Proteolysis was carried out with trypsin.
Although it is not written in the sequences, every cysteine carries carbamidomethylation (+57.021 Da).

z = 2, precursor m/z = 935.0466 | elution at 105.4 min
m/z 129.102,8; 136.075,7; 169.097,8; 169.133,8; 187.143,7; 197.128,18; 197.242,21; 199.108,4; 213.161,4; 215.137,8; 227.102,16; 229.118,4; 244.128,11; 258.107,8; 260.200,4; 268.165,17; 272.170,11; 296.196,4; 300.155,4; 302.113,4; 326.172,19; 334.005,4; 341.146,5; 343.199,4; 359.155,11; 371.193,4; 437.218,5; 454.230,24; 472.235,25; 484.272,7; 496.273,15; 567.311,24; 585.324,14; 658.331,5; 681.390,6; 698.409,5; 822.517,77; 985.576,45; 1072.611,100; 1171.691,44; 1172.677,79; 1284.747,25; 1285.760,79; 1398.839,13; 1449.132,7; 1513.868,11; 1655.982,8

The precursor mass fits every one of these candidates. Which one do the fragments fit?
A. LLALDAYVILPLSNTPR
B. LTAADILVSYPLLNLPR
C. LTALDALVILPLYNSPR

Selected: B, LTAADILVSYPLLNLPR.

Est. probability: 99%
Ion assignments:
ion	m/z
immonium Y	136.08
a2	187.14
b2-H2O	197.13
b2	215.14
int DI	229.12
int TAA	244.13
int AAD	258.11
b3-H2O	268.17
y2	272.17
int ADI	300.16
int TAAD	359.16
int AADI	371.19
b5-H2O	454.23
b5	472.24
b6-H2O	567.31
b6	585.32
b7	698.41
y7	822.52
y8	985.58
y9	1072.61
y10	1171.69
y11	1284.75